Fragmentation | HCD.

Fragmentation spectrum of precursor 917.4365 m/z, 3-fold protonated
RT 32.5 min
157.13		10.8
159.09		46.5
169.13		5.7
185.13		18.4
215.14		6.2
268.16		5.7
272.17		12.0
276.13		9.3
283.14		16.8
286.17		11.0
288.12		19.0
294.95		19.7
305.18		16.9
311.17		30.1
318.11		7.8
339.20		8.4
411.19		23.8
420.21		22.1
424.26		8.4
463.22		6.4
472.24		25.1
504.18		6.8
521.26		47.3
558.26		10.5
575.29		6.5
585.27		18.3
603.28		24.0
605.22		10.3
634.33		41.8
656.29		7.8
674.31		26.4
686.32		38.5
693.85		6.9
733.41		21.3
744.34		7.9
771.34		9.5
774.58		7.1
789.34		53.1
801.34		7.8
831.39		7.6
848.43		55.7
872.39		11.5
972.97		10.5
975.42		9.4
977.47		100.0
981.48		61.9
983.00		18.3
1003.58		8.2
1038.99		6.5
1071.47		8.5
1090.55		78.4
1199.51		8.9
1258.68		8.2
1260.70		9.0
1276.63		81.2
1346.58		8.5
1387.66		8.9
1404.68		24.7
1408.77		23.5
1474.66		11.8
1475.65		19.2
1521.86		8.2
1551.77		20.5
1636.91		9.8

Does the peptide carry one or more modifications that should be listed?
No.

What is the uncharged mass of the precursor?
By the relation M = (m/z − 1.00728) × 3, M is 2749.288 Da.

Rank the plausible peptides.
ALTADMADPGQQFQWLEDVLTDASK, probability 99%

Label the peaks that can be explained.
a2 (157.13) | imm(W) (159.09) | b2 (185.13) | int. LT (215.14) | b3-H2O (268.16) | int. QF (276.13) | int. PGQ (283.14) | b3 (286.17) | int. TAD (288.12) | y3 (305.18) | int. ADM (318.11) | b4-H2O (339.20) | int. PGQQ (411.19) | y4 (420.21) | b5 (472.24) | y5 (521.26) | int. FQWL (575.29) | b6-H2O (585.27) | b6 (603.28) | y6 (634.33) | b7-H2O (656.29) | b7 (674.31) | int. PGQQFQ (686.32) | y12-H2O(2+) (693.85) | y7 (733.41) | b8-H2O (771.34) | b8 (789.34) | y8 (848.43) | y17-NH3(2+) (972.97) | y9 (977.47) | y17(2+) (981.48) | y18(2+) (1038.99) | b11 (1071.47) | y10 (1090.55) | b12 (1199.51) | y11 (1276.63) | b13 (1346.58) | y12-NH3 (1387.66) | y12 (1404.68) | b14 (1474.66) | b14 M+1 (1475.65) | y13 (1551.77)

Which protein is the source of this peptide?
Acid sphingomyelinase-like phosphodiesterase 3b (SMPDL3B, Q92485), residues 202 to 226.

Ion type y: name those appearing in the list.
y3, y4, y5, y6, y7, y8, y9, y10, y11, y12, y13, y17 and y18.